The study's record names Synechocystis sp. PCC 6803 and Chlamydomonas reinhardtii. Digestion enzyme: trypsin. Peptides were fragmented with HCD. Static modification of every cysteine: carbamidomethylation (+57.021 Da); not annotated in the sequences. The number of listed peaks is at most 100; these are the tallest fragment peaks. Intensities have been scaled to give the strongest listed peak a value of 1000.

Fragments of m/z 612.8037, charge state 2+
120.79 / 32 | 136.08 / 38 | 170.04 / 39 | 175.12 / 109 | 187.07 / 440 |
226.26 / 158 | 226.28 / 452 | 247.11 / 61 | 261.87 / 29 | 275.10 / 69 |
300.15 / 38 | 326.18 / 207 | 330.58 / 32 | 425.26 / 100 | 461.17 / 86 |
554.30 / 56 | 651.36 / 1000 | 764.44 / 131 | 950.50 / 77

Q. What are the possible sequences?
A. [-17.0265]-QYGELPEHIR, high

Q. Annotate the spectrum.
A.
| m/z | ion |
|---|---|
| 136.08 | Imm-Y |
| 175.12 | y1+ |
| 187.07 | internal GE |
| 247.11 | a2+ |
| 275.10 | b2+ |
| 300.15 | internal GEL |
| 326.18 | y5++ |
| 425.26 | y3+ |
| 461.17 | b4+ |
| 554.30 | y4+ |
| 651.36 | y5+ |
| 764.44 | y6+ |
| 950.50 | y8+ |

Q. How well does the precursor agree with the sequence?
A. Expected m/z 612.8040; deviation -0.5 ppm.

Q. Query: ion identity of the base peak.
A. m/z 651.36, ion y5+, the last 5 residues (PEHIR), charge 1+.